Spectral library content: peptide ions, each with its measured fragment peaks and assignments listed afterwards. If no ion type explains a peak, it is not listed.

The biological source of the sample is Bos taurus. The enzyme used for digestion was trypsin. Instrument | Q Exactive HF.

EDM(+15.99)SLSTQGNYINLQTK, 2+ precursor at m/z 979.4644
  248.160 <45> (y2)
  358.208 <57> (y3-H2O)
  359.195 <36> (y3-NH3)
  374.101 <84> (b3-H2O)
  376.218 <57> (y3)
  392.113 <49> (b3)
  461.131 <51> (b4-H2O)
  489.301 <47> (y4)
  574.221 <50> (b5-H2O)
  603.344 <83> (y5)
  1050.555 <93> (y9)
  1366.689 <99> (y12)
  1367.698 <100> (y12 13C)
Probability: 99%